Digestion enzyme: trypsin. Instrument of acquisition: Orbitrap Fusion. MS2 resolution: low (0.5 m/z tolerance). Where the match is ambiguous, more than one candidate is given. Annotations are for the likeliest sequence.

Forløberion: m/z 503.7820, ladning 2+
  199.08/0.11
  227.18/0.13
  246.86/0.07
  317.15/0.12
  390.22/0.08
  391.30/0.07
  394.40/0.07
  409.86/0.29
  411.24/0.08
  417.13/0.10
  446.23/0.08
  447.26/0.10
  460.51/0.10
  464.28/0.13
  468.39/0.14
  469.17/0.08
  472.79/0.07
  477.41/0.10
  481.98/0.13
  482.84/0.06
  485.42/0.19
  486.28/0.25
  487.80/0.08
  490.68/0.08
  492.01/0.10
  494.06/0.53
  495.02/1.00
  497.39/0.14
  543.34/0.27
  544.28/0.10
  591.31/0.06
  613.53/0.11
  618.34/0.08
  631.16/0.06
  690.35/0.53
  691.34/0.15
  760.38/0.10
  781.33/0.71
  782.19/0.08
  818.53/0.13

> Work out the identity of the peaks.
317.15	b3+ or y3+
409.86	y7++
447.26	b4-NH3+
460.51	y8++
464.28	b4+
495.02	prec-H2O++
543.34	y5+
690.35	y6+
691.34	y6+ isotope
818.53	y7+

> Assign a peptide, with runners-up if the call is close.
1) STKFPEGLK - 99%

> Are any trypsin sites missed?
Yes; the enzyme missed 1, after K3.

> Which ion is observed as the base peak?
m/z 495.02 is due to prec-H2O++, that is, the whole peptide after loss of water.

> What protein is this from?
Glycine cleavage system H protein (KP509_26G032600, A0A8T2RLT7), residues 78 to 86; the same sequence is also encoded elsewhere (other genes: 1).

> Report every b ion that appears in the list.
b4.